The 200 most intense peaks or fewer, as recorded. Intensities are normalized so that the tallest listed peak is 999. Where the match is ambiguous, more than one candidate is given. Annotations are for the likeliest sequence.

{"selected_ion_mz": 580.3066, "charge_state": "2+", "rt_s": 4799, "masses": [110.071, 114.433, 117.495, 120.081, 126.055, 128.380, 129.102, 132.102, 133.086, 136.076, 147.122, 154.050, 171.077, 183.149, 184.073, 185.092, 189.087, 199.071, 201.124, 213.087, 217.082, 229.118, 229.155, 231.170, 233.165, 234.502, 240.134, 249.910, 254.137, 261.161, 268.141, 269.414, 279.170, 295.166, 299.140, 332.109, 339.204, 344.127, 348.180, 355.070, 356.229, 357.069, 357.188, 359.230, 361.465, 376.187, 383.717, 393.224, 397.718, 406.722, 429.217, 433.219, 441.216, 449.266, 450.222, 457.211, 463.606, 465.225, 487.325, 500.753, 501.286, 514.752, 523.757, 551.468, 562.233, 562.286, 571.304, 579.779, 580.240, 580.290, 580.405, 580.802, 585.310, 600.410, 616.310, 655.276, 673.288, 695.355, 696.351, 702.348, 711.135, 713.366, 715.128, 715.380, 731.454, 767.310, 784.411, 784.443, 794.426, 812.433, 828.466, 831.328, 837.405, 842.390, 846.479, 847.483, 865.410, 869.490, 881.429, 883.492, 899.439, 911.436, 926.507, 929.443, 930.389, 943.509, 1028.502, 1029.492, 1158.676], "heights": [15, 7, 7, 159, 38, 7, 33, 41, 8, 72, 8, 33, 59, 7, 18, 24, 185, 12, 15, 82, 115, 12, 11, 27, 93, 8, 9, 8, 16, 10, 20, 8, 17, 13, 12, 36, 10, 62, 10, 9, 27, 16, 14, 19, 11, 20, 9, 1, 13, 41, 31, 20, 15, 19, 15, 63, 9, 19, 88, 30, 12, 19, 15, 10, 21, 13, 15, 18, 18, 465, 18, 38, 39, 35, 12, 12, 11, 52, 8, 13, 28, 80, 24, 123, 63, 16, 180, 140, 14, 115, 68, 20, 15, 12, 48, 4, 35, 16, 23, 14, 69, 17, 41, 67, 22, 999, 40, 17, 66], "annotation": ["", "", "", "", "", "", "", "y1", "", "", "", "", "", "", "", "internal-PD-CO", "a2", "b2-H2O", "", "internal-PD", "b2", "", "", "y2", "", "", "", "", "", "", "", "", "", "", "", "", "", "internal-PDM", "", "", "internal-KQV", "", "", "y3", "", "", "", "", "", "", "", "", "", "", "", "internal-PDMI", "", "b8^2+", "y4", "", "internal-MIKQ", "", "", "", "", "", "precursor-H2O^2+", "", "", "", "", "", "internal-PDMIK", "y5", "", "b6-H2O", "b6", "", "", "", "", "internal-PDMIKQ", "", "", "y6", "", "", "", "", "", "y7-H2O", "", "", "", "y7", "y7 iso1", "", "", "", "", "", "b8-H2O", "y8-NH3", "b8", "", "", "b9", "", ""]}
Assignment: SEPDMIKQVL
Reliability: secure
Mods: none
Mass error: +2.7 ppm
Backbone bonds with an ion: 8 of 9
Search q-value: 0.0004
Taxon: Homo sapiens
Precursor neutral mass: 1158.599 Da
Probably mixed in: FLDPDRHFL (2+, m/z 580.30): 261.161 b2, 279.170 y2, 376.187 b3, 784.411 y6, 881.429 b7, 899.439 y7

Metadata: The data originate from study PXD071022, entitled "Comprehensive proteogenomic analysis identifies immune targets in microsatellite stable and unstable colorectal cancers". Source organism: Homo sapiens. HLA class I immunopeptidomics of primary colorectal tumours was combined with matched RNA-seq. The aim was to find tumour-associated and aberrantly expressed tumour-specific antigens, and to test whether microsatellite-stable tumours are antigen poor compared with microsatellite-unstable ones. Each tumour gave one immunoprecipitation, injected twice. Sample details: material: primary tumor tissue (colon); clinical group: colorectal adenocarcinoma; extract: HLA class I peptides (W6/32 immunoprecipitation). Protease treatment was omitted before the peptides were measured. MS used: Orbitrap Ascend.